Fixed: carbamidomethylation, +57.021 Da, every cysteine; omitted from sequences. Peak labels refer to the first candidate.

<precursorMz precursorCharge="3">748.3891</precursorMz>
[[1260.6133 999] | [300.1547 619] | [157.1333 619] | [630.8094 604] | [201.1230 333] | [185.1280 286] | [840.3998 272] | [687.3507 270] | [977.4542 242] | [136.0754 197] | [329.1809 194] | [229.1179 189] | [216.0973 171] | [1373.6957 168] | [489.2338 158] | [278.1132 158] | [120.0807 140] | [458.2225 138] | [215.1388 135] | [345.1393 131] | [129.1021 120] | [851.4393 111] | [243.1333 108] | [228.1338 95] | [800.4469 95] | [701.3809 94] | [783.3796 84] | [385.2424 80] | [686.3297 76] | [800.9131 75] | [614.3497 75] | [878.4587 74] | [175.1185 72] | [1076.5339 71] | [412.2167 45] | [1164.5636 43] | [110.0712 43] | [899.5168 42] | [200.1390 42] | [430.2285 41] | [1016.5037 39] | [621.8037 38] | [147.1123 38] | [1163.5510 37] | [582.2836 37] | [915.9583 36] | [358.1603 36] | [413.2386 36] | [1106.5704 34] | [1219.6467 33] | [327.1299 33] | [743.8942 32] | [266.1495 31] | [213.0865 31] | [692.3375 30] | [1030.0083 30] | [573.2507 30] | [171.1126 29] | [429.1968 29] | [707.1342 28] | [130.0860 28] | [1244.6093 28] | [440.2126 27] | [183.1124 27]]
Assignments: 175.1185 y1 | 783.3796 y6 | 840.3998 y7 | 977.4542 y8 | 489.2338 y8 2+ | 1076.5339 y9 | 1163.5510 y10 | 582.2836 y10 2+ | 1260.6133 y11 | 630.8094 y11 2+ | 1373.6957 y12 | 687.3507 y12 2+ | 743.8942 y13 2+ | 800.9131 y14 2+ | 851.4393 y15 2+ | 915.9583 y16 2+ | 1030.0083 y18 2+ | 185.1280 b2 | 300.1547 b3 | 413.2386 b4 | 621.8037 y11-H2O 2+ | 157.1333 a2 | 385.2424 a4 | 200.1390 internal NI-CO | 201.1230 internal ID-CO | 215.1388 internal IE-CO | 216.0973 internal TN | 228.1338 internal NI | 229.1179 internal ID | 243.1333 internal IE | 327.1299 internal ETN-H2O | 329.1809 internal TNI | 345.1393 internal ETN | 358.1603 internal DIE | 458.2225 internal IETN | 110.0712 Imm-H | 120.0807 Imm-F | 1164.5636 y10 isotope
Ranking:
1) AIDIETNILPSVHGSCLFTR 0.99
Modified residues: only the fixed ones
Chemical formula: C98H159N27O31S
Monoisotopic mass: 2242.1416 Da
Measured neutral mass: 2242.145 Da
Order not fixed by the main ion series: A1-I2, S15-T19

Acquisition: Experimental condition: organism: microbial mat metagenome (Epsilon- and Gammaproteobacteria); material: filamentous microbial biofilm; setting: shallow-water marine gas vent, about 3 m depth; extract: total protein, Laemmli buffer and urea, in-gel trypsin digest; method: label-free nanoLC-MS/MS, C18, Q Exactive HF, data-dependent acquisition. Digestion of the proteins employed trypsin.